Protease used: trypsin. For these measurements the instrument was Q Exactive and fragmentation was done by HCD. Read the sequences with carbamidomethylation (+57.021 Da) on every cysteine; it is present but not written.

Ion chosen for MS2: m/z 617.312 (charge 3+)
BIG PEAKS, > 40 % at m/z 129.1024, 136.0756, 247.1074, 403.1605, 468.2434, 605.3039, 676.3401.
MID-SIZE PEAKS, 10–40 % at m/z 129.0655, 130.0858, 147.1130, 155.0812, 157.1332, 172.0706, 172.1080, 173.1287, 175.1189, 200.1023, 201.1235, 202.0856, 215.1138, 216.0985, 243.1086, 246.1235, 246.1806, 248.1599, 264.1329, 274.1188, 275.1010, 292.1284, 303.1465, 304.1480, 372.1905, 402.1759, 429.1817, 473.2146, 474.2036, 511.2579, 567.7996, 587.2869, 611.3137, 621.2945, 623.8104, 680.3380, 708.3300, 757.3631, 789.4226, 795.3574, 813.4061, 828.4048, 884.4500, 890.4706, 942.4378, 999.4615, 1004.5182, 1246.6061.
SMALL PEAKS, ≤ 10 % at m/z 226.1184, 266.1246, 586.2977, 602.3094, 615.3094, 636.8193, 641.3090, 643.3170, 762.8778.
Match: QYQALGGGANTIAHGYTK
Confidence: 99%
Modifications: none
Molecular formula: C81H124N24O26
Bond coverage: 10 of 17
Precursor neutral mass: 1848.914 Da
Residues the ladder does not order: Q1-Y2, Q3-L5, G6-A9, G15-Y16
Identified fragments: 129.0655 int GA, 129.1024 y1-H2O, 130.0858 y1-NH3, 136.0756 imm(Y), 147.1130 y1, 172.0706 int GGG, 172.1080 int QA-CO, 200.1023 int QA, 216.0985 int NT, 243.1086 int GAN, 248.1599 y2, 264.1329 a2, 266.1246 int AHG, 274.1188 b2-H2O, 275.1010 b2-NH3, 292.1284 b2, 402.1759 b3-H2O, 403.1605 b3-NH3, 468.2434 y4, 473.2146 b4-H2O, 586.2977 b5-H2O, 587.2869 b5-NH3, 605.3039 y5, 623.8104 y13 2+, 643.3170 b6-H2O, 676.3401 y6, 757.3631 b8-H2O, 789.4226 y7, 828.4048 b9-H2O, 890.4706 y8, 942.4378 b10-H2O, 1004.5182 y9, 1246.6061 y13